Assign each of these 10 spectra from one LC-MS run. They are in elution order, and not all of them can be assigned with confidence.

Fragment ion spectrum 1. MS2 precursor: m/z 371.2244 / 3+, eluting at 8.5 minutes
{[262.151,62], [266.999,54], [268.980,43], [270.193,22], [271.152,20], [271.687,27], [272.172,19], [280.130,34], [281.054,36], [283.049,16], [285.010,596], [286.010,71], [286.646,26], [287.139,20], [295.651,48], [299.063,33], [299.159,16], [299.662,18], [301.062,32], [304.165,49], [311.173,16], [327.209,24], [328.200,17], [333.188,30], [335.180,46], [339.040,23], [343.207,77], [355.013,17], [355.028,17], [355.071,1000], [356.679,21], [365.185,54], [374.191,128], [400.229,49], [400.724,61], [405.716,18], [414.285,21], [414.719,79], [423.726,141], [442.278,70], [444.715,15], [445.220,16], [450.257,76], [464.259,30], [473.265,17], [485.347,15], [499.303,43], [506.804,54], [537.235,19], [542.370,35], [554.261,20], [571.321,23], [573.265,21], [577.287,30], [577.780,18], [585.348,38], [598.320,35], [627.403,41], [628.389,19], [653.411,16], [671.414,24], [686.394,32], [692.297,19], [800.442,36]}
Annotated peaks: y3 +PQR at 400.229, y5 +GK at 585.348, y6 +T at 686.394, y7 +N at 800.442, y7 2+ at 400.724, y8 2+ +V at 450.257, y9 2+ +L at 506.804
Putative IDs:
#1 VLVNTGKPQR, probability 90%
Precursor mass error: +0.4 ppm | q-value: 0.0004 | Protein: Uncharacterized protein (MXAN_5404, Q1D1C2)

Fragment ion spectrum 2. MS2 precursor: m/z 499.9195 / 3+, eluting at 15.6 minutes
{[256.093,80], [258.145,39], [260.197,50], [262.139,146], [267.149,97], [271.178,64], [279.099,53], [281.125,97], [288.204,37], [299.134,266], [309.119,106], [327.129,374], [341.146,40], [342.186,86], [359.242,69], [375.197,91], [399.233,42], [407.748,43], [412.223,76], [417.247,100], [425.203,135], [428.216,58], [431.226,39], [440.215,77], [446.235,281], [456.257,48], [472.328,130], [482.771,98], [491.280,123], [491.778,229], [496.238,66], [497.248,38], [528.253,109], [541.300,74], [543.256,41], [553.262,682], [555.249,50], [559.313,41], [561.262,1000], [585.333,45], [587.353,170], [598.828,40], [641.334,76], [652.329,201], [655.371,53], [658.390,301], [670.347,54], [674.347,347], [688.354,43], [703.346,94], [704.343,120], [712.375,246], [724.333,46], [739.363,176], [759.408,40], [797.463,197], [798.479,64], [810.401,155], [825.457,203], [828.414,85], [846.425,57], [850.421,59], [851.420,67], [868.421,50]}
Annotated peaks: y2 +DK at 262.139, y3 +Y at 425.203, y4 +A at 496.238, y5 +G at 553.262, y6 +V at 652.329, y7 +S at 739.363, y8 +A at 810.401, b2 +EK at 258.145, b5 +STL at 559.313, b6 +E at 688.354, b8 +AS at 846.425, b4-H2O at 428.216, b5-H2O at 541.300, b6-H2O at 670.347, b8-H2O at 828.414
Putative IDs:
#1 EKSTLEASVGAYDK, probability 99%
Precursor mass error: +0.5 ppm | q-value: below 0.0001 | Protein: Peptide chain release factor 2 (prfB, Q1D377)

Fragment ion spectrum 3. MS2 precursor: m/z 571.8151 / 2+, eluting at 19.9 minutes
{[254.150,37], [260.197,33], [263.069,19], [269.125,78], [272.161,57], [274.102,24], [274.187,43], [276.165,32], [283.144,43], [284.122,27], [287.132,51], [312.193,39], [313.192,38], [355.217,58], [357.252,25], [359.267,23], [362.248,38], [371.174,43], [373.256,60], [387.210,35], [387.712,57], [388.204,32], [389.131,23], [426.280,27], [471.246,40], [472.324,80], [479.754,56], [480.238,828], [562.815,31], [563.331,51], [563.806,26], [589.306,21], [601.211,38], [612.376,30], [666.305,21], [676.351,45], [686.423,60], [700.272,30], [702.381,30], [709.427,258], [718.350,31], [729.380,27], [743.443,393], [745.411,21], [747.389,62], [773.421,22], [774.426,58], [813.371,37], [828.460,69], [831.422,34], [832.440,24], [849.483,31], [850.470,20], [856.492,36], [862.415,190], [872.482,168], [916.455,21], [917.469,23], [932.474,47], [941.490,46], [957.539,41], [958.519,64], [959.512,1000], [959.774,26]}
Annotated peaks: y2 +LK at 260.197, y3 +P at 357.252, y6 +PGT at 612.376, y7 +P at 709.427, y7 2+ at 355.217, y8 +F at 856.492, y9 +T at 957.539, b3 +GQT at 287.132, b3-H2O at 269.125, precursor-H2O 2+ at 562.815
Putative IDs:
#1 GQTFPPGTPLK, probability 90%
Precursor mass error: +2.2 ppm | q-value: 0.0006 | Protein: DUF676 domain-containing protein (MXAN_6207, Q1CZ35)

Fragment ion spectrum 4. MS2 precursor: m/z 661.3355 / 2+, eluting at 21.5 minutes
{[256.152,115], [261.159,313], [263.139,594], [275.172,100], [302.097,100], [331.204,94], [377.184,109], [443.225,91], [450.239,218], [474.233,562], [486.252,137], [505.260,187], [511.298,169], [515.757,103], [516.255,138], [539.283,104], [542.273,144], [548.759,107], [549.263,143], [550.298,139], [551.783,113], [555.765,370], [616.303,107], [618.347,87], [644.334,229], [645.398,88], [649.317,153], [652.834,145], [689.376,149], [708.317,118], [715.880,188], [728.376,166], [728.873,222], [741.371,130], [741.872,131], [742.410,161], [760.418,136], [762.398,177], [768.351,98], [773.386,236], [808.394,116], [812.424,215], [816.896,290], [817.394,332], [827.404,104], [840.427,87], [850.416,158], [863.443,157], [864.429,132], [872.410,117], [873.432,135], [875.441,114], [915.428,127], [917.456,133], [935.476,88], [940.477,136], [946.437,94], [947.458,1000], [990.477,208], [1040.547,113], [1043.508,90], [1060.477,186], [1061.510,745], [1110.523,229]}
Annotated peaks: y3 +AGK at 275.172, y5 +TE at 505.260, y6 +I at 618.347, y7 +A at 689.376, y8 +A at 760.418, y9 +D at 875.441, y10 +D at 990.477, y11 +A at 1061.510, b2 +FL at 261.159, b8 at 817.394, y8-H2O at 742.410, y11-H2O at 1043.508, precursor-NH3 2+ at 652.834, int. ADD at 302.097
Putative IDs:
#1 FLADDAAITEAGK, probability 99%
Precursor mass error: +0.2 ppm | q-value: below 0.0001

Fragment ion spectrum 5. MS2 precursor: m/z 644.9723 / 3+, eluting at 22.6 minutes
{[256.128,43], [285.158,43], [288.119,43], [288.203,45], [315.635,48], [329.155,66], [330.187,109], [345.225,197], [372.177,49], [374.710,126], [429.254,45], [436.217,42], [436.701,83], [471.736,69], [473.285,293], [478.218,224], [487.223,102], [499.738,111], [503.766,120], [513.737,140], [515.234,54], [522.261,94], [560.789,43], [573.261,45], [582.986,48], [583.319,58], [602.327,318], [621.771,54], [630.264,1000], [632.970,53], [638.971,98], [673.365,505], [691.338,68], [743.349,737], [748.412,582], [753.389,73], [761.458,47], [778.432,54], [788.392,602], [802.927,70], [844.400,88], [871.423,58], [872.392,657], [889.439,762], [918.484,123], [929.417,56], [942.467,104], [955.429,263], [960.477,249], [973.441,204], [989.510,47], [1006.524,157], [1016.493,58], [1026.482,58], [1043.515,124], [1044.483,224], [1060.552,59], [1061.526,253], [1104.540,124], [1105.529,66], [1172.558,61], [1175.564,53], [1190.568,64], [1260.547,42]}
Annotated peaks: y2 +LR at 288.203, y3 +G at 345.225, y4 +Q at 473.285, y5 +E at 602.327, y6 +A at 673.365, y7 +D at 788.392, y8 +T at 889.439, y9 +A at 960.477, y10 +T at 1061.526, y11 +E at 1190.568, b3 +RGD at 329.155, b4 +W at 515.234, b5 +D at 630.264, b5 2+ at 315.635, b6 +I at 743.349, b6 2+ at 372.177, b7 +E at 872.392, b7 2+ at 436.701, b8 +T at 973.441, b8 2+ at 487.223, b9 +A at 1044.483, b10 2+ +T at 573.261, b11 +D at 1260.547, y8-H2O at 871.423, y8-H2O 2+ at 436.217, y9-H2O at 942.467, y9-H2O 2+ at 471.736, y10-H2O at 1043.515, y10-H2O 2+ at 522.261, y11-H2O at 1172.558, b8-H2O at 955.429, b8-H2O 2+ at 478.218, b9-H2O 2+ at 513.737, b11-H2O 2+ at 621.771, a7 at 844.400, precursor-H2O 3+ at 638.971, int. ATD at 288.119
Putative IDs:
#1 RGDWDIETATDAEQGLR, probability 99%
Precursor mass error: -1.2 ppm | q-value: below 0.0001 | Protein: histidine kinase (hsfB, Q1D1F8)

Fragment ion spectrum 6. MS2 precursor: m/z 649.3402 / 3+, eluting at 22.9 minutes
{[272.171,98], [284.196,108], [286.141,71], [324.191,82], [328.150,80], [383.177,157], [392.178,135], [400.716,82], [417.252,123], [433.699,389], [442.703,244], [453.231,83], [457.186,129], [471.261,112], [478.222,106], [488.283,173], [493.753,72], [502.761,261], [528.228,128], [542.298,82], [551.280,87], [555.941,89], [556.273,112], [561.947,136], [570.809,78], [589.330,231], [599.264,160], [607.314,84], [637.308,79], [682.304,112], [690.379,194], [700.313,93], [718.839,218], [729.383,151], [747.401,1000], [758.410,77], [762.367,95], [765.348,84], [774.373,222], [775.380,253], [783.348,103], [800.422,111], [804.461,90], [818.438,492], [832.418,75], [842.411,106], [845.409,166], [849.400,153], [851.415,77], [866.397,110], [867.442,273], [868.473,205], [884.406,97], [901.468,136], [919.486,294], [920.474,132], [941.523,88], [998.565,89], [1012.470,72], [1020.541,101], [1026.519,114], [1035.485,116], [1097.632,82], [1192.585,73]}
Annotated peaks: y4 at 488.283, y5 +T at 589.330, y6 +T at 690.379, y7 +G at 747.401, y8 +A at 818.438, y9 +T at 919.486, y10 +T at 1020.541, y4-NH3 at 471.261, y7-H2O at 729.383, y8-H2O at 800.422, y8-H2O 2+ at 400.716, y9-H2O at 901.468, y17-H2O 2+ at 851.415, int. PTE at 328.150, int. PTEEA at 528.228, int. PTEEAA at 599.264
Putative IDs:
#1 LLPTEEAATTTAGTTALER, probability 90%
Precursor mass error: -0.8 ppm | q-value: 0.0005 | Protein: Non-ribosomal peptide synthase MxcG (MXAN_3643, Q1D693)

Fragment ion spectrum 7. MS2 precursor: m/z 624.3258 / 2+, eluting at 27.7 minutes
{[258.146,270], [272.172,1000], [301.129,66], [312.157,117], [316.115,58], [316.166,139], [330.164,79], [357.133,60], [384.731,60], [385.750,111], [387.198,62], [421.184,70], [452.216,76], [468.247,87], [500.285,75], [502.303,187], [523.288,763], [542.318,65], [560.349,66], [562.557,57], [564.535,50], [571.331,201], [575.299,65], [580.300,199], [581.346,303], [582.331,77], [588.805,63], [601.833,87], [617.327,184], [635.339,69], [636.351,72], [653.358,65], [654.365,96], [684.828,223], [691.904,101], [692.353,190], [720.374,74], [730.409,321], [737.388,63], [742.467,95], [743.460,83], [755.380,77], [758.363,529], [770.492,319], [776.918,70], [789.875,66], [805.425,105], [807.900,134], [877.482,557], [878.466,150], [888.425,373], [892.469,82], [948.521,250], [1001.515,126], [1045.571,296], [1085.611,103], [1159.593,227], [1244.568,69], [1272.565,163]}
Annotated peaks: y6 at 502.303, y7 +D at 617.327, y8 +L at 730.409, y9 +F at 877.482, y10 +A at 948.521, y11 +P at 1045.571, y11 2+ at 523.288, y12 2+ +M at 588.805, y12-NH3 at 1159.593, y12-NH3 2+ at 580.300, int. PAF at 316.166
Putative IDs:
#1 AMPAFLDGAAGVK, probability 99%
Precursor mass error: -0.8 ppm | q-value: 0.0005 | Protein: Putative alanine dehydrogenase (MXAN_7463, Q1CVK6)

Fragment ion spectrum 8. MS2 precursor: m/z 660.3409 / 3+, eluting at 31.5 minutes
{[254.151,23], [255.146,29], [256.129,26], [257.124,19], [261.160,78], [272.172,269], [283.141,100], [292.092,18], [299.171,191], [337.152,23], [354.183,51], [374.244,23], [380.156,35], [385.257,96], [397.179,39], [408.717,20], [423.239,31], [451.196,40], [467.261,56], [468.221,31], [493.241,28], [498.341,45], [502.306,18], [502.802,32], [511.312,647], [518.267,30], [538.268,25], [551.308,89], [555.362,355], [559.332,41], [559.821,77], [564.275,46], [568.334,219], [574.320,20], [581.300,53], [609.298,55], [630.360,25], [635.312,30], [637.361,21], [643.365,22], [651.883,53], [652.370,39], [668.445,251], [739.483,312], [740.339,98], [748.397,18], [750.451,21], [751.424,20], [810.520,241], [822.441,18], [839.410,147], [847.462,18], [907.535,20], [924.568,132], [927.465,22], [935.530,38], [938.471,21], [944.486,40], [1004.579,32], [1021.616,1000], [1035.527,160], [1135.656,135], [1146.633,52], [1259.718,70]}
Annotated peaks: y3 +TFR at 423.239, y4 +D at 538.268, y5 +A at 609.298, y6 +M at 740.339, y7 +V at 839.410, y8 +V at 938.471, y9 +P at 1035.527, y9 2+ at 518.267, b2 +LF at 261.160, b3 +I at 374.244, b5 +AE at 574.320, b8 +NQQ at 944.486, b8-NH3 at 927.465
Putative IDs:
#1 LFIAENQQPVVMADTFR, probability 90%
Precursor mass error: +1.3 ppm | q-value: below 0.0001 | Protein: DUF2169 domain-containing protein (MXAN_2096, Q1DAJ9)
Likely also present: ALNPNAALGLIPR [z=2] - y2 at 272.172, b3 at 299.171, y3 at 385.257, y4 at 498.341, y5 at 555.362, b6 at 581.300, y6 at 668.445, y7 at 739.483, y8 at 810.520, b9 at 822.441, y9 at 924.568, b10 at 935.530, y10 at 1021.616, y11 at 1135.656

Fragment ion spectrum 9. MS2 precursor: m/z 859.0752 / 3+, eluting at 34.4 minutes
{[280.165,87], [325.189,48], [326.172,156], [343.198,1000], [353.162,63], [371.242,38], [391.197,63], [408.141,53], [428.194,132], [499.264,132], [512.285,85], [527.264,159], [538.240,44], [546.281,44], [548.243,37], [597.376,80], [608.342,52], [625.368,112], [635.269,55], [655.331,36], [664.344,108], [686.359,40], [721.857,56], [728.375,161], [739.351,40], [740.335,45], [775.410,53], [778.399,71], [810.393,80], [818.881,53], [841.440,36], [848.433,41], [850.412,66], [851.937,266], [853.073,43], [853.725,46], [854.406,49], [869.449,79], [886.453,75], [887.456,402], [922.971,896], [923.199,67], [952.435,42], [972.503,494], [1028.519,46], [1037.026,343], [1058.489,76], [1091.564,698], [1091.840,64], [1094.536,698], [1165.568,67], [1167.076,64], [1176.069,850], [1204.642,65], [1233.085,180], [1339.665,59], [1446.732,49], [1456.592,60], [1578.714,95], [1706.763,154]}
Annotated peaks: y3 +PNL at 343.198, y8 at 869.449, b13 2+ at 740.335, b14 +V at 1578.714, b16 +GA at 1706.763, y3-H2O at 325.189, y3-NH3 at 326.172, b20-H2O 2+ at 1058.489, precursor-H2O 3+ at 853.073
Putative IDs:
#1 ISATDTNM(+15.99)KEDWAVGAPSWGVPNL, probability 60%
#2 other, probability 40%

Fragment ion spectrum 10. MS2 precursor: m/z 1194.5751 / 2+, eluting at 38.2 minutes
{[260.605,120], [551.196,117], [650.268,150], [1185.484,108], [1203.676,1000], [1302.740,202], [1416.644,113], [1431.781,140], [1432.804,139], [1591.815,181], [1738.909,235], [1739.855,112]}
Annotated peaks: y12 at 1203.676, y13 +V at 1302.740, y14 +E at 1431.781, y15 +C(+57.02) at 1591.815, y16 +F at 1738.909, b4 at 551.196, b5 +V at 650.268, b9 at 1185.484
Putative IDs:
#1 EEYEVFC(+57.02)EVPISFTQAALGAK, probability 90%
Precursor mass error: +0.1 ppm | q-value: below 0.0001 | Protein: Chaperone protein DnaJ (dnaJ, Q1DEA7)

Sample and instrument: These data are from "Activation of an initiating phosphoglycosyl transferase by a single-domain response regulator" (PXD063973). Source species: Myxococcus xanthus DK 1622. The sample: strain: DK1622 background; material: cells. For digestion, trypsin was used. Instrument = Orbitrap Exploris 480; fragmentation = HCD.